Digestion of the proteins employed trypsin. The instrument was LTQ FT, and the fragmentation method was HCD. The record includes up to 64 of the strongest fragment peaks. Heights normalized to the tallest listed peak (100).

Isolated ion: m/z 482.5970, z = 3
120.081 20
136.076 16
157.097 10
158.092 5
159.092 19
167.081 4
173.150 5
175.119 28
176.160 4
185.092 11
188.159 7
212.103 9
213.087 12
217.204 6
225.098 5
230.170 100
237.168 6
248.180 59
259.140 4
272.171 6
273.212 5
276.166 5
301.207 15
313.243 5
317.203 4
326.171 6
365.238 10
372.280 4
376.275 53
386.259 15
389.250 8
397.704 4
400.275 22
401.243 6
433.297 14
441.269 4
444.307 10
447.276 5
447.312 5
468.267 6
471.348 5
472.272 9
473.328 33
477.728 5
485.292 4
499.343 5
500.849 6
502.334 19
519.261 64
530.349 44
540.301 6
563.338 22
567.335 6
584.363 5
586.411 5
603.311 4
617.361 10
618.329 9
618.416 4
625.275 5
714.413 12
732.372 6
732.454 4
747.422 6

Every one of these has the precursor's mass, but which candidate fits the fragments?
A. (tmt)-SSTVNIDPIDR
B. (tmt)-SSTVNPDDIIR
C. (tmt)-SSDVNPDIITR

Choice C, (tmt)-SSDVNPDIITR.

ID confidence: 99%
Ion assignments: 158.09 [y1-NH3] | 175.12 [y1] | 230.17 [whole tag] | 259.14 [y2-NH3] | 276.17 [y2] | 317.20 [b1] | 326.17 [int(PDI)] | 389.25 [y3] | 502.33 [y4] | 519.26 [b3] | 540.30 [int(PDIIT)] | 617.36 [y5] | 618.33 [b4] | 714.41 [y6] | 732.37 [b5]